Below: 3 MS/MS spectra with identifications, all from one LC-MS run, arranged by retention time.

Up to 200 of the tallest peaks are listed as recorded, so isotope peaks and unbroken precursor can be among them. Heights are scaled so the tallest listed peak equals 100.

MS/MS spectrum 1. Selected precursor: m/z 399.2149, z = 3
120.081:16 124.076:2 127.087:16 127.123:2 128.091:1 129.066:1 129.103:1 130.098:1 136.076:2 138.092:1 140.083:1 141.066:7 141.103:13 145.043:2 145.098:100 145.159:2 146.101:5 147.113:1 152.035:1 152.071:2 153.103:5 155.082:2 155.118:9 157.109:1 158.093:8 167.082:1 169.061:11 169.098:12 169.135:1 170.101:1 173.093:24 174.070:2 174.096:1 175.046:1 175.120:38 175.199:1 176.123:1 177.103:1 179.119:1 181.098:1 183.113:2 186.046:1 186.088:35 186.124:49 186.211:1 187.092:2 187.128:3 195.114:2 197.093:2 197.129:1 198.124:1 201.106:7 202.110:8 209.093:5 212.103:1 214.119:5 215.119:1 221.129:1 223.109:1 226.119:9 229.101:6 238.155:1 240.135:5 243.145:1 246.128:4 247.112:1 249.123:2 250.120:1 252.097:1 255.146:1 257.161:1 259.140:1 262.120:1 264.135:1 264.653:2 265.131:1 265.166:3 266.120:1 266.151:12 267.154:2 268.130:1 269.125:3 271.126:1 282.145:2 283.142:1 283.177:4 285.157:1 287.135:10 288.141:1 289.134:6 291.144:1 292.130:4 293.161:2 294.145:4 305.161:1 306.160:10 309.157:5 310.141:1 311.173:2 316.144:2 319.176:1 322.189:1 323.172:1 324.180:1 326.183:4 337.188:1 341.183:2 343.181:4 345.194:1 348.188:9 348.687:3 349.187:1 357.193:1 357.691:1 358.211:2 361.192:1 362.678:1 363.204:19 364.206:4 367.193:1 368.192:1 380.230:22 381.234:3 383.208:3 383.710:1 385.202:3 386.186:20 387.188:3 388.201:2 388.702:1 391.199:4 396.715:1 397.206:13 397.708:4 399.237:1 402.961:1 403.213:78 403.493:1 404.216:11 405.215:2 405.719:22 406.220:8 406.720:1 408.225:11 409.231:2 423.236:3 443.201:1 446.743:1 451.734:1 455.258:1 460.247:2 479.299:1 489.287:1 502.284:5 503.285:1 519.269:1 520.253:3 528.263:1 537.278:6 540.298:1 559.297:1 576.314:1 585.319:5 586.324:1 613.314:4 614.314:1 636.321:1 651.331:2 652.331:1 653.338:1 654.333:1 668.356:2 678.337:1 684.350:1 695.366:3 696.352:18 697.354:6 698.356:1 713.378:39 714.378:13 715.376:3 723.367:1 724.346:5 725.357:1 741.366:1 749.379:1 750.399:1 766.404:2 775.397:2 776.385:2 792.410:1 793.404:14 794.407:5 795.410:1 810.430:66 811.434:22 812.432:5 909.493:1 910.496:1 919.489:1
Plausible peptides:
  TANVPQT[Dehydrated]VPMR, probability 90%
Fragment ions:
- 145.098: a2
- 146.101: a2+i
- 155.082: b2-18
- 155.118: internal T[Dehydrated]V-28
- 157.109: y1-18
- 158.093: y1-17
- 169.135: internal VP-28
- 173.093: b2
- 174.096: b2+i
- 175.120: y1
- 176.123: y1+i
- 183.113: internal T[Dehydrated]V
- 186.088: internal AN
- 186.124: internal NV-28
- 187.092: internal AN+i
- 187.128: internal NV-28+i
- 197.129: internal VP
- 198.124: internal PQ-28
- 201.106: internal PM-28
- 202.110: y3(2+)
- 212.103: internal QT[Dehydrated]
- 214.119: internal NV
- 226.119: internal PQ
- 229.101: internal PM
- 259.140: a3
- 269.125: b3-18
- 285.157: internal ANV
- 287.135: b3
- 288.141: b3+i
- 289.134: y2-17
- 291.144: internal PQT[Dehydrated]-18
- 293.161: y5(2+)
- 306.160: y2
- 309.157: internal PQT[Dehydrated]
- 311.173: internal NVP
- 348.188: y6-18(2+)
- 348.687: y6-18(2+)+i
- 349.187: y6-18(2+)+2i
- 357.193: y6(2+)
- 357.691: y6(2+)+i
- 368.192: b4-18
- 385.202: y3-18
- 386.186: y3-17
- 387.188: y3-17+i
- 396.715: y7-18(2+)
- 397.206: y7-17(2+)
- 397.708: y7-17(2+)+i
- 403.213: y3
- 404.216: y3+i
- 405.719: y7(2+)
- 406.220: y7(2+)+i
- 406.720: y7(2+)+2i
- 408.225: internal VPQT[Dehydrated]
- 409.231: internal VPQT[Dehydrated]+i
- 446.743: y8-17(2+)
- 455.258: y8(2+)
- 502.284: y4
- 503.285: y4+i
- 585.319: y5
- 586.324: y5+i
- 636.321: internal PQT[Dehydrated]VPM
- 695.366: y6-18
- 696.352: y6-17
- 697.354: y6-17+i
- 698.356: y6-17+2i
- 713.378: y6
- 714.378: y6+i
- 715.376: y6+2i
- 793.404: y7-17
- 794.407: y7-17+i
- 795.410: y7-17+2i
- 810.430: y7
- 811.434: y7+i
- 812.432: y7+2i
- 909.493: y8
- 910.496: y8+i

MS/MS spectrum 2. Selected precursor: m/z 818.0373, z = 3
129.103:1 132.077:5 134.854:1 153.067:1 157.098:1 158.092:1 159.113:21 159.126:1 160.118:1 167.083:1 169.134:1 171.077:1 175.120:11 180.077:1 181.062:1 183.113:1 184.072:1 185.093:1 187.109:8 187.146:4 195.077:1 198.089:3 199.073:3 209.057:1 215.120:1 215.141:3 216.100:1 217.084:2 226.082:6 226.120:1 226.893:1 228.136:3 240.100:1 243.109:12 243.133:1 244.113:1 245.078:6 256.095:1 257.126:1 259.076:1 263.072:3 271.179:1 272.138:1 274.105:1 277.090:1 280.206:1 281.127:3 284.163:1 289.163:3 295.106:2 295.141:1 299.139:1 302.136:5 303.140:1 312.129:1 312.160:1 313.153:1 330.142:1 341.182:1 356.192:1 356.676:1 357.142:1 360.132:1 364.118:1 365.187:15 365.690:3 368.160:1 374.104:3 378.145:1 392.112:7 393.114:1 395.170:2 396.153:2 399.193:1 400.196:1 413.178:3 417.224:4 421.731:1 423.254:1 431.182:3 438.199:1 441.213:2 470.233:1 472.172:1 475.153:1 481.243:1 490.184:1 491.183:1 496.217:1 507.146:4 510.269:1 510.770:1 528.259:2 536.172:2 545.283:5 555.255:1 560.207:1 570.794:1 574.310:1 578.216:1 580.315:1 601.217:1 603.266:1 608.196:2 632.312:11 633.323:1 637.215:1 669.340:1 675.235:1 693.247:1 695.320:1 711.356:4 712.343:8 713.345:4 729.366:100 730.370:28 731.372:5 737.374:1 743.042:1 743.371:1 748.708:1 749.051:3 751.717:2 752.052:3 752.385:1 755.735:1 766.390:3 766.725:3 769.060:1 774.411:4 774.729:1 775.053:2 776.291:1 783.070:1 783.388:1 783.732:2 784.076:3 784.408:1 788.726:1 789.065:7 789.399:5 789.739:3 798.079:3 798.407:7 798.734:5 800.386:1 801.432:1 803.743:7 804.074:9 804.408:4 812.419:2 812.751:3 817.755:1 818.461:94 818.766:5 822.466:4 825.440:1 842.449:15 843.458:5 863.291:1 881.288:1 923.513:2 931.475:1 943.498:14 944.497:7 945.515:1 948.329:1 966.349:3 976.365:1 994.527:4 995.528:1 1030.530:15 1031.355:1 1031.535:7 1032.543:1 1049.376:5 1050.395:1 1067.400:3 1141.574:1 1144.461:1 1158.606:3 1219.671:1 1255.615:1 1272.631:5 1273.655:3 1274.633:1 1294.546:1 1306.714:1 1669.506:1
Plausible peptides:
  SVDEM[Oxidation]DTGDTINQSTLPSQQNR, probability 99%
Fragment ions:
- 157.098: internal PS-28
- 158.092: y1-17
- 159.113: a2
- 160.118: a2+i
- 167.083: internal PS-18
- 175.120: y1
- 185.093: internal PS
- 187.109: b2
- 187.146: internal TI-28
- 198.089: internal QS-18
- 199.073: internal DT-18
- 215.141: internal TI
- 216.100: internal QS
- 217.084: internal DT
- 228.136: internal IN
- 243.109: internal NQ
- 244.113: internal NQ+i
- 245.078: internal DE
- 256.095: internal DTG-18
- 257.126: internal QQ
- 263.072: internal M[Oxidation]D
- 272.138: y2-17
- 274.105: internal DTG
- 289.163: y2
- 295.141: internal PSQ-18
- 302.136: b3
- 303.140: b3+i
- 313.153: internal PSQ
- 330.142: internal NQS
- 356.192: internal INQ
- 356.676: y6-17(2+)
- 364.118: internal M[Oxidation]DT
- 365.187: y6(2+)
- 365.690: y6(2+)+i
- 374.104: internal DEM[Oxidation]-18
- 392.112: internal DEM[Oxidation]
- 393.114: internal DEM[Oxidation]+i
- 400.196: y3-17
- 417.224: y3
- 421.731: y7(2+)
- 431.182: b4
- 441.213: internal PSQQ
- 491.183: internal VDEM[Oxidation]
- 528.259: y4-17
- 545.283: y4
- 555.255: internal PSQQN
- 560.207: b5-18
- 570.794: y10-18(2+)
- 578.216: b5
- 632.312: y5
- 675.235: b6-18
- 693.247: b6
- 711.356: y6-18
- 712.343: y6-17
- 713.345: y6-17+i
- 729.366: y6
- 730.370: y6+i
- 731.372: y6+2i
- 776.291: b7-18
- 842.449: y7
- 843.458: y7+i
- 943.498: y8
- 944.497: y8+i
- 948.329: b9-18
- 966.349: b9
- 1030.530: y9
- 1031.535: y9+i
- 1032.543: y9+2i
- 1049.376: b10-18
- 1067.400: b10
- 1141.574: y10-17
- 1158.606: y10
- 1255.615: y11-17
- 1272.631: y11

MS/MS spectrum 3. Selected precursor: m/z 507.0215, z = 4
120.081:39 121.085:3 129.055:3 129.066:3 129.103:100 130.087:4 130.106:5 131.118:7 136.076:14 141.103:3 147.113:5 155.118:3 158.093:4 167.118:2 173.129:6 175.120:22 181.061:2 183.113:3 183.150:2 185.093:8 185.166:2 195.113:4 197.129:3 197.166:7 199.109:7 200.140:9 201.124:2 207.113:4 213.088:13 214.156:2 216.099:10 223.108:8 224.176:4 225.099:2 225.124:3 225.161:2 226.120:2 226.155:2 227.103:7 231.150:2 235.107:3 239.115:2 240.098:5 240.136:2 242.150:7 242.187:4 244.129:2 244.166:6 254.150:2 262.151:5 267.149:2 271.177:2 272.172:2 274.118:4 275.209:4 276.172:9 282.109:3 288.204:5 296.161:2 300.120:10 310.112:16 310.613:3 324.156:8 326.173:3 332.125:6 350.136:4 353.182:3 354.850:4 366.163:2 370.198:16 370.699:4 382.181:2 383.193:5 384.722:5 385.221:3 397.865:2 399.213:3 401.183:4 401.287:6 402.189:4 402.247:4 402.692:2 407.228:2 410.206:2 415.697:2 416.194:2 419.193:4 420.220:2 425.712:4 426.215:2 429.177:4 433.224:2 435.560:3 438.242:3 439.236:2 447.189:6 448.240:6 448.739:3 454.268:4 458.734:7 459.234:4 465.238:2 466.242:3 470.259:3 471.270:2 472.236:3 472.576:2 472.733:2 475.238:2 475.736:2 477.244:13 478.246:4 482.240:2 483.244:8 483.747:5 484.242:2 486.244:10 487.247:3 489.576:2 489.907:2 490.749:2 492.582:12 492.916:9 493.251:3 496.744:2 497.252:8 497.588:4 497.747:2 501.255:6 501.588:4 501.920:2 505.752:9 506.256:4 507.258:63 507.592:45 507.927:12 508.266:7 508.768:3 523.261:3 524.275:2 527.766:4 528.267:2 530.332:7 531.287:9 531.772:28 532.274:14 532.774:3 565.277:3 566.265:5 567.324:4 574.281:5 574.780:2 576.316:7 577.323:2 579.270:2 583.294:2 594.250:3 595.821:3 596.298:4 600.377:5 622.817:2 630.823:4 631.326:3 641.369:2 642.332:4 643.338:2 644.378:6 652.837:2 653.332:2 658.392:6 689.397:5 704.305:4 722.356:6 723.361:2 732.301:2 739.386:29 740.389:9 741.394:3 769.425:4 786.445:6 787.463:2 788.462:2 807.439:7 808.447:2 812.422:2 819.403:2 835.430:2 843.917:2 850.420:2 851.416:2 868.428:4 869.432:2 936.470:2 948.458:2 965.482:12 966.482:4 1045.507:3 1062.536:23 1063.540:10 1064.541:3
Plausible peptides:
  KLPDSFFKPPEPK[Formyl]SHSR, probability 90%
Fragment ions:
- 120.081: imm. F
- 121.085: imm. F+i
- 158.093: y1-17
- 175.120: y1
- 224.176: b2-18
- 225.161: b2-17
- 242.187: b2
- 262.151: y2
- 282.109: internal PDS-18
- 300.120: internal PDS
- 324.156: internal PPE
- 326.173: internal LPD
- 332.125: internal DSF-18
- 350.136: internal DSF
- 354.850: y9(3+)
- 370.198: y6(2+)
- 370.699: y6(2+)+i
- 382.181: y3-17
- 383.193: internal EPK[Formyl]
- 399.213: y3
- 425.712: y7-18(2+)
- 426.215: y7-18(2+)+i
- 447.189: internal PDSF
- 454.268: b4
- 478.246: internal PK[Formyl]SH
- 483.244: y8(2+)
- 483.747: y8(2+)+i
- 486.244: y4
- 487.247: y4+i
- 523.261: y9-17(2+)
- 524.275: b5-17
- 531.772: y9(2+)
- 532.274: y9(2+)+i
- 532.774: y9(2+)+2i
- 565.277: internal PK[Formyl]SHS
- 595.821: y10(2+)
- 642.332: y5
- 643.338: y5+i
- 722.356: y6-17
- 723.361: y6-17+i
- 739.386: y6
- 740.389: y6+i
- 741.394: y6+2i
- 807.439: a7
- 808.447: a7+i
- 835.430: b7
- 843.917: y14(2+)
- 850.420: y7-18
- 868.428: y7
- 869.432: y7+i
- 948.458: y8-17
- 965.482: y8
- 966.482: y8+i
- 1045.507: y9-17
- 1062.536: y9
- 1063.540: y9+i
- 1064.541: y9+2i

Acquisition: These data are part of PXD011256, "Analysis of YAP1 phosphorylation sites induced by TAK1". The sample under study is from Homo sapiens. Recorded for this sample: strain: HEK293T; material: cells; genotype: Flag-YAP with HA-TAK1 kinase-dead overexpression; extract: anti-Flag immunoprecipitate (YAP). The digesting enzyme was trypsin. The spectra come from LTQ Orbitrap Elite, and fragmentation was by HCD.